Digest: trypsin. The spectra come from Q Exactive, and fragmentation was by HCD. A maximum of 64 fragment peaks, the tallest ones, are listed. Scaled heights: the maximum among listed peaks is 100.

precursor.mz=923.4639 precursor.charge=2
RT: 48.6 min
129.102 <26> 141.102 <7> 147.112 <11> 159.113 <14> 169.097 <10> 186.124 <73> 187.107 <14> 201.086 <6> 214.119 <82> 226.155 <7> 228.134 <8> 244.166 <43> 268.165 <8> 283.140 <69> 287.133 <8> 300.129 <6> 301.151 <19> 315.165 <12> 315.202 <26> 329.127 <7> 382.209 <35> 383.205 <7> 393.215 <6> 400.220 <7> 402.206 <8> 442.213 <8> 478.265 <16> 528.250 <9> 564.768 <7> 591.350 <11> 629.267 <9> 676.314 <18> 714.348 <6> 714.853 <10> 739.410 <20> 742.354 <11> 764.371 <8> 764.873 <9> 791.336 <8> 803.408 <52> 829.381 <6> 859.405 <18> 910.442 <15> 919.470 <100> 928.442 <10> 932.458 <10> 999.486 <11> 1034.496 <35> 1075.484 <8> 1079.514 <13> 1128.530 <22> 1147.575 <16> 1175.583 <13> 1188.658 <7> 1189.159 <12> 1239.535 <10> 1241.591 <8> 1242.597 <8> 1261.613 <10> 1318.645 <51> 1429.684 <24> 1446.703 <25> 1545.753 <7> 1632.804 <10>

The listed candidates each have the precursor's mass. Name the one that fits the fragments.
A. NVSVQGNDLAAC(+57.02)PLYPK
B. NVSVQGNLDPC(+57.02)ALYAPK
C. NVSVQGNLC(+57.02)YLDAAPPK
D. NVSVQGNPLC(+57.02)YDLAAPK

B - NVSVQGNLDPC(+57.02)ALYAPK. b and y ions matched: 12 for A, 15 for B, 12 for C and 12 for D.

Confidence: very strong
Identified fragments: y1-H2O 129.102, int AP-CO 141.102, y1 147.112, int VS-CO 159.113, int AP 169.097, a2 186.124, int VS 187.107, b2 214.119, y2-H2O 226.155, int VQ 228.134, y2 244.166, b3-H2O 283.140, int QGN 300.129, b3 301.151, int SVQ 315.165, y3 315.202, int PC(+57.02)A 329.127, b4-H2O 382.209, b4 400.220, int PC(+57.02)AL 442.213, y4 478.265, y5 591.350, int PC(+57.02)ALYA 676.314, y13-H2O++ 714.853, y14-NH3++ 764.873, y8 919.470, y9 1034.496, y10 1147.575, y11 1261.613, y12 1318.645, y13-NH3 1429.684, y13 1446.703, y15 1632.804